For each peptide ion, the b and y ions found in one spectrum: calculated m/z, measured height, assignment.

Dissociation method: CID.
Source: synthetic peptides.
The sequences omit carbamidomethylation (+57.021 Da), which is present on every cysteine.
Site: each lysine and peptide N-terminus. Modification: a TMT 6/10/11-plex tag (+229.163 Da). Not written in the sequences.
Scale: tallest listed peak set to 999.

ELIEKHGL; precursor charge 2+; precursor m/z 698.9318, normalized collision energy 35
604.87: 999 <b6^2>;
536.34: 470 <b5^2>;
633.38: 390 <b7^2>;
714.42: 370 <b4>;
683.44: 310 <y4>;
812.48: 300 <y5>;
359.21: 290 <b1>;
472.30: 290 <b2>;
1038.65: 280 <y7>;
585.38: 270 <b3>;
925.57: 260 <y6>;
1071.68: 140 <b5>;
326.18: 80 <y3>;
519.83: 50 <y7^2>

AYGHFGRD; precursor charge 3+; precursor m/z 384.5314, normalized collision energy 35
316.15: 999 <y5^2>;
494.24: 909 <y4>;
521.29: 699 <b3>;
329.68: 569 <b4^2>;
347.17: 390 <y3>;
658.35: 80 <b4>;
464.27: 70 <b2>;
344.66: 50 <y6^2>;
403.21: 50 <b5^2>;
301.21: 30 <b1>;
247.62: 20 <y4^2>;
426.19: 20 <y7^2>;
631.29: 20 <y5>

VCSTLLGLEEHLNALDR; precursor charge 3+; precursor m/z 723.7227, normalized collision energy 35
701.39: 999 <y6>;
998.02: 786 <b16^2>;
588.31: 775 <y5>;
960.54: 618 <b7>;
838.45: 606 <y7>;
790.43: 539 <b5>;
734.89: 528 <b11^2>;
791.43: 505 <b12^2>;
903.52: 427 <b6>;
967.50: 404 <y8>;
633.83: 337 <y11^2>;
848.45: 337 <b13^2>;
677.35: 314 <b4>;
1096.54: 303 <y9>;
419.73: 236 <y7^2>;
883.97: 236 <b14^2>;
1331.71: 213 <b10>;
1202.67: 202 <b9>;
474.27: 180 <y4>;
690.37: 168 <y12^2>;
1266.64: 168 <y11>;
605.31: 157 <y10^2>;
940.51: 157 <b15^2>;
1073.62: 157 <b8>;
484.25: 123 <y8^2>;
548.77: 101 <y9^2>;
329.24: 79 <b1>;
403.23: 79 <y3>;
489.27: 79 <b2>;
576.30: 79 <b3>;
1209.62: 67 <y10>;
746.91: 56 <y13^2>;
840.95: 56 <y15^2>;
920.96: 56 <y16^2>;
290.15: 45 <y2>;
351.20: 22 <y6^2>;
1379.73: 22 <y12>;
1468.77: 11 <b11>